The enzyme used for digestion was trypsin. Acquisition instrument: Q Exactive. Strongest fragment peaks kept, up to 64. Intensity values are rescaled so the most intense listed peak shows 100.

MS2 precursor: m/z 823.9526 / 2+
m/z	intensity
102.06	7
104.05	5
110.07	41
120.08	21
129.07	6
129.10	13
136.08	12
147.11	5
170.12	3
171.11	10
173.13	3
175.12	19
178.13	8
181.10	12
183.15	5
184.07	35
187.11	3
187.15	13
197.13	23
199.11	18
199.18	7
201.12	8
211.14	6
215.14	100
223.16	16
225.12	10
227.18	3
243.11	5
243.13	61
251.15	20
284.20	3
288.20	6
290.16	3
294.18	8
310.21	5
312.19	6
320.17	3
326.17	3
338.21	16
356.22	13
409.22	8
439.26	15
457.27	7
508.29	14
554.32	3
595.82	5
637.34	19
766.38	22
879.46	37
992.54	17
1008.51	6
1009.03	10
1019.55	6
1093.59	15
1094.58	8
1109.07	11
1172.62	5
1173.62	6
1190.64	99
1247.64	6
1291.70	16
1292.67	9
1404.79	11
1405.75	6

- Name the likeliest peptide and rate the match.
  1) EILTPTIIEEVSFR, 99%

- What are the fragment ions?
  {"215.14": "a2", "1190.64": "y10", "243.13": "b2", "879.46": "y7", "766.38": "y6", "120.08": "Imm-F", "637.34": "y5", "175.12": "y1", "199.11": "int TP", "992.54": "y8", "338.21": "b3-H2O", "1291.70": "y11", "439.26": "b4-H2O", "1093.59": "y9", "508.29": "y4", "356.22": "b3", "181.10": "int TP-H2O", "1404.79": "y12", "171.11": "int TP-CO", "225.12": "b2-H2O", "409.22": "y3", "294.18": "int LTP-H2O", "102.06": "a1", "199.18": "int IL-CO", "457.27": "b4", "1173.62": "y10-NH3", "312.19": "int LTP", "595.82": "y10(2+)", "1172.62": "y10-H2O", "554.32": "b5", "227.18": "int IL", "187.11": "int VS"}

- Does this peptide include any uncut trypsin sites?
  Missed cleavages: none.